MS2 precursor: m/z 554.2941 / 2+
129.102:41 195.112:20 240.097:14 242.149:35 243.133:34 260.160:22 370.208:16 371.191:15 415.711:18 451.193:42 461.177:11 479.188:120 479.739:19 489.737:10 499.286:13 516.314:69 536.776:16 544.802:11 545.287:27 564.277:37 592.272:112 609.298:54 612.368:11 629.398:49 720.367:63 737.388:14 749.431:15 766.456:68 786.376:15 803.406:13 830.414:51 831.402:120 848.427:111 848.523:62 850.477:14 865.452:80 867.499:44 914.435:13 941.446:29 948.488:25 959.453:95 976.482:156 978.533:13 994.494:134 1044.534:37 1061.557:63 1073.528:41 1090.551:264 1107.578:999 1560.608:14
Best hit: [-17.0265]-QETHLKQQL (confidence 0.99)
PTMs: cyclisation to pyroglutamate on the N-terminus | Elemental formula: C48H78N14O16 | Monoisotopic mass: 1106.5720 Da | Precursor error: +1.5 ppm | Protein's organism: Homo sapiens | Measured neutral mass: 1106.574 Da | Order not fixed by the main ion series: Q1-E2
Identified fragments: b4^2 240.097, y2-H2O 242.149, y2-NH3 243.133, y2 260.160, y3-H2O 370.208, y3-NH3 371.191, b7-H2O^2 415.711, a4 451.193, b4-H2O 461.177, b4 479.188, b8-H2O^2 479.739, y4-NH3 499.286, y4 516.314, parent-H2O^2 545.287, a5 564.277, b5 592.272, y5-NH3 612.368, y5 629.398, b6 720.367, y6-NH3 749.431, y6 766.456, b7-H2O 830.414, b7-NH3 831.402, b7 848.427, y7-NH3 850.477, y7 867.499, a8 948.488, b8-NH3 959.453, b8 976.482, y8-H2O 978.533, parent 1107.578

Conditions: The biological material was derived from Homo sapiens. The study asks whether proteasome-catalyzed peptide cis-splicing generates HLA class I-bound HIV-1 epitopes on infected cells. HLA-I peptides were immunoprecipitated from HIV-1-infected and uninfected human cell lines (C8166 T cells and CD4.221 single HLA allele transfectants) and sequenced de novo by LC-MS/MS to find spliced viral peptides. Digestion: none; peptides measured without protease treatment. MS instrument: Orbitrap Fusion Lumos.